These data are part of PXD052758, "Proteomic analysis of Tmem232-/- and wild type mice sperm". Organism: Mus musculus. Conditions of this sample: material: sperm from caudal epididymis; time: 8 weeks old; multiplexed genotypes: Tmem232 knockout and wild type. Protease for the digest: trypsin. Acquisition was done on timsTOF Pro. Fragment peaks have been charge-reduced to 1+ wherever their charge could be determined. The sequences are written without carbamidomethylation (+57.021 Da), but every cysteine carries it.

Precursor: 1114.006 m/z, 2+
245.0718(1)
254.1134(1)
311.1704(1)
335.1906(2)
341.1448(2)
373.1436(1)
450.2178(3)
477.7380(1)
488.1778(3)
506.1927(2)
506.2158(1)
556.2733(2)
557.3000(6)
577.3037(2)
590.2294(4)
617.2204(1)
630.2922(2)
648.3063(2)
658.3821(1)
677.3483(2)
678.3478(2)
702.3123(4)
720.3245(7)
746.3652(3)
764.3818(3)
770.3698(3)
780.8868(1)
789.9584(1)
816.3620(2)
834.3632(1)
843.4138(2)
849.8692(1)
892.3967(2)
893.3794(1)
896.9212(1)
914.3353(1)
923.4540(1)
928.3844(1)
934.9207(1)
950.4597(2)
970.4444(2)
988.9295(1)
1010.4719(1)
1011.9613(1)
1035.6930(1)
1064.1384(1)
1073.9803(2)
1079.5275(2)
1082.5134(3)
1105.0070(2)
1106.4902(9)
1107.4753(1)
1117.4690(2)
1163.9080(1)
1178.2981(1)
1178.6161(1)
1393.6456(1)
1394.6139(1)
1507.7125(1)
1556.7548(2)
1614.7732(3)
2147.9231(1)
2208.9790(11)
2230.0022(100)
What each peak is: 335.19 y3, 450.22 y4, 677.35 y6, 764.38 y7, 950.46 y8, 1393.65 y12, 934.92 y16^2+, 970.44 y17^2+, 506.19 b5, 720.32 b7, 834.36 b8, 746.37 y7-H2O, 1011.96 y18-H2O^2+, 341.14 b4-H2O, 488.18 b5-H2O, 702.31 b7-H2O, 770.37 b8-CH4SO, 816.36 b8-H2O, 1105.01 p-H2O^2+
Sequences that fit:
1) GETAM(+15.99)TINGPW(+31.99)AWSNIDTSK: more likely than not, 80%
Neutral mass: 2225.997 Da